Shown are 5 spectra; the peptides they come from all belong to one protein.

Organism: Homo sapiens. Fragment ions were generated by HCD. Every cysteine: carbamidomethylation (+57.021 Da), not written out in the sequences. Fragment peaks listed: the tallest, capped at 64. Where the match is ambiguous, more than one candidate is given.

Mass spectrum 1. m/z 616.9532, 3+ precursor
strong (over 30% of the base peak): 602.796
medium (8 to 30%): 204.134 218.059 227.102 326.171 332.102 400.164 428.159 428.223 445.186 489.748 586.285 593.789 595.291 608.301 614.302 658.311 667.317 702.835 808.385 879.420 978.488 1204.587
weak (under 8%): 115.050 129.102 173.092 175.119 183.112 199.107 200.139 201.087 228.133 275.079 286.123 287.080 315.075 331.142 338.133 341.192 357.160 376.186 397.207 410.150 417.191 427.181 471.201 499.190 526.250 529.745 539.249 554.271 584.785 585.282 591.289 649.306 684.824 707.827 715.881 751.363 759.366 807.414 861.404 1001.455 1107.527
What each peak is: 204.134 is y2 +GK, 341.192 is y3 +H, 428.223 is y4 +S, 614.302 is y5 +W, 751.363 is y6 +H, 376.186 is y6^2, 808.385 is y7 +G, 879.420 is y8 +A, 978.488 is y9 +V, 489.748 is y9^2, 1107.527 is y10 +E, 554.271 is y10^2, 1204.587 is y11 +P, 602.796 is y11^2, 667.317 is y12^2 +E, 702.835 is y13^2 +A, 218.059 is b2 +GC, 332.102 is b3 +N, 445.186 is b4 +L, 129.102 is y1-H2O, 861.404 is y8-H2O, 593.789 is y11-H2O^2, 658.311 is y12-H2O^2, 315.075 is b3-NH3, 428.159 is b4-NH3, 417.191 is a4, 173.092 is internal AE-CO, 199.107 is internal EP-CO, 200.139 is internal NL-CO, 201.087 is internal AE, 227.102 is internal EP, 228.133 is internal NL, 275.079 is internal CN, 326.171 is internal PEV, 397.207 is internal PEVA, 427.181 is internal AEPE, 591.289 is internal PEVAGH
Candidate: GCNLAEPEVAGHWSHGK [very strong, 99%]

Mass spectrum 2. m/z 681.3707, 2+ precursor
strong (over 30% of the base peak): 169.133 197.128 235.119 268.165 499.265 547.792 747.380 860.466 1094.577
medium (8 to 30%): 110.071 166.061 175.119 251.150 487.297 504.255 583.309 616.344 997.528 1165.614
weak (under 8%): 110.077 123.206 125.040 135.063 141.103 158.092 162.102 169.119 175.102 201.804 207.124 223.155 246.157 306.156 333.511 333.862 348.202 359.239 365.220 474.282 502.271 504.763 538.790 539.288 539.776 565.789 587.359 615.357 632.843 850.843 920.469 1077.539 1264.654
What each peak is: 175.119 is y1 +R, 246.157 is y2 +A, 359.239 is y3 +L, 487.297 is y4 +Q, 616.344 is y5 +E, 747.380 is y6 +M, 860.466 is y7 +L, 997.528 is y8 +H, 499.265 is y8^2, 1094.577 is y9 +P, 547.792 is y9^2, 1165.614 is y10 +A, 583.309 is y10^2, 632.843 is y11^2 +V, 197.128 is b2 +PV, 268.165 is b3 +A, 365.220 is b4 +P, 502.271 is b5 +H, 615.357 is b6 +L, 158.092 is y1-NH3, 1077.539 is y9-NH3, 538.790 is y9-H2O^2, 169.133 is a2, 474.282 is a5, 207.124 is internal PH-CO, 223.155 is internal HL-CO, 235.119 is internal PH, 251.150 is internal HL, 306.156 is internal APH, 348.202 is internal PHL, 110.071 is imm. H, 539.288 is y9-H2O^2 13C
Candidate: PVAPHLMEQLAR [very strong, 99%]

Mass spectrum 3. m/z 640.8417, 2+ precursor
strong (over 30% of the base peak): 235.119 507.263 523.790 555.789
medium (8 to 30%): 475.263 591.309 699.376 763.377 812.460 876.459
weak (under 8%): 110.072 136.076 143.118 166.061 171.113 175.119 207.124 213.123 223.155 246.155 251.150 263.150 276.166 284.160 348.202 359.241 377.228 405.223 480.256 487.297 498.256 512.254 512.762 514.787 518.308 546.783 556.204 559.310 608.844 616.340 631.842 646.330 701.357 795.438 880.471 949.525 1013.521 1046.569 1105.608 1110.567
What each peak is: 175.119 is y1 +R, 246.155 is y2 +A, 359.241 is y3 +L, 487.297 is y4 +Q, 616.340 is y5 +E, 763.377 is y6 +M[+15.9949], 876.459 is y7 +L, 1013.521 is y8 +H, 507.263 is y8^2, 1110.567 is y9 +P, 555.789 is y9^2, 591.309 is y10^2 +A, 171.113 is b2 +VA, 405.223 is b4 +PH, 518.308 is b5 +L, 699.376 is y6-CH4SO, 812.460 is y7-CH4SO, 949.525 is y8-CH4SO, 475.263 is y8-CH4SO^2, 498.256 is y8-H2O^2, 1046.569 is y9-CH4SO, 523.790 is y9-CH4SO^2, 546.783 is y9-H2O^2, 559.310 is y10-CH4SO^2, 143.118 is a2, 377.228 is a4, 608.844 is p-CH4SO^2, 631.842 is p-H2O^2, 207.124 is internal PH-CO, 223.155 is internal HL-CO, 235.119 is internal PH, 251.150 is internal HL, 348.202 is internal PHL, 110.072 is imm. H
Candidate: VAPHLM[+15.9949]EQLAR [very strong, 99%]

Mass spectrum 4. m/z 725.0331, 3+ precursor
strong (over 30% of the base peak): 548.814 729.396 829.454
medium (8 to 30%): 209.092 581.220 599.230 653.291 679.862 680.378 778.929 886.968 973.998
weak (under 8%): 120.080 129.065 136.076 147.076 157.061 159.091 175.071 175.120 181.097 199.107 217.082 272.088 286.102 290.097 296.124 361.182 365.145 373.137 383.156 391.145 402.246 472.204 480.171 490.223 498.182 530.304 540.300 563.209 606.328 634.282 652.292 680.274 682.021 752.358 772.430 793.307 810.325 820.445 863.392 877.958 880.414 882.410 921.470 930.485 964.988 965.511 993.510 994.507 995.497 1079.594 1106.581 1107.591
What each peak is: 147.076 is y2 +GA, 772.430 is y8, 548.814 is y11^2 +PAR, 606.328 is y12^2 +D, 679.862 is y13^2 +F, 729.396 is y14^2 +V, 778.929 is y15^2 +V, 829.454 is y16^2 +T, 886.968 is y17^2 +D, 930.485 is y18^2 +S, 973.998 is y19^2 +S, 682.021 is y20^3 +P, 129.065 is y2-H2O, 1079.594 is y11-NH3, 540.300 is y11-NH3^2, 820.445 is y16-H2O^2, 877.958 is y17-H2O^2, 921.470 is y18-H2O^2, 964.988 is y19-H2O^2, 209.092 is b2-H2O, 296.124 is b3-H2O, 383.156 is b4-H2O, 498.182 is b5-H2O, 599.230 is b6-H2O, 199.107 is a2, 157.061 is internal SS-H2O, 175.071 is internal SS, 217.082 is internal DT, 272.088 is internal SSD-H2O, 290.097 is internal SSD, 391.145 is internal SSDT, 120.080 is imm. F
Candidate: EPSSDTVVFDPARGQ[+0.9840]AVRLGA [very strong, 99%]

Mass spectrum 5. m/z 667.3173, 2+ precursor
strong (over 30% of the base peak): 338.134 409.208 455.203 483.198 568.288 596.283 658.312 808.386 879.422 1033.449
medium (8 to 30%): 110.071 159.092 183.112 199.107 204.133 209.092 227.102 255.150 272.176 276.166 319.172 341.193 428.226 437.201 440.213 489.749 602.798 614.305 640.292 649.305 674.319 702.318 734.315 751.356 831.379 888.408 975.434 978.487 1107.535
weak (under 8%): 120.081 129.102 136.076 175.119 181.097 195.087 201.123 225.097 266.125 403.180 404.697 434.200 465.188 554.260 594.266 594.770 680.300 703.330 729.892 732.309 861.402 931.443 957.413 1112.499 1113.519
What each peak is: 204.133 is y2 +GK, 341.193 is y3 +H, 428.226 is y4 +S, 614.305 is y5 +W, 751.356 is y6 +H, 808.386 is y7 +G, 404.697 is y7^2, 879.422 is y8 +A, 440.213 is y8^2, 978.487 is y9 +V, 489.749 is y9^2, 1107.535 is y10 +E, 602.798 is y11^2 +P, 227.102 is b2 +EP, 594.266 is b11^2, 129.102 is y1-H2O, 209.092 is b2-H2O, 338.134 is b3-H2O, 437.201 is b4-H2O, 702.318 is b7-H2O, 888.408 is b8-H2O, 975.434 is b9-H2O, 1112.499 is b10-H2O, 199.107 is a2, 658.312 is p-H2O^2, 195.087 is internal GH, 225.097 is internal SH, 266.125 is internal AGH, 110.071 is imm. H, 159.092 is imm. W, 594.770 is b11^2 13C
Candidate: EPEVAGHWSHGK [very strong, 99%]

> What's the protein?
Kelch domain-containing protein 9 (KLHDC9, Q8NEP7).

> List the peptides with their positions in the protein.
EPSSDTVVFDPARGQAVRLGA (53-73), GCNLAEPEVAGHWSHGK (211-227), EPEVAGHWSHGK (216-227), PVAPHLMEQLAR (233-244), VAPHLMEQLAR (234-244).

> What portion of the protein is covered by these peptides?
Residues covered: 50; residues in the protein: 349; coverage: 14%.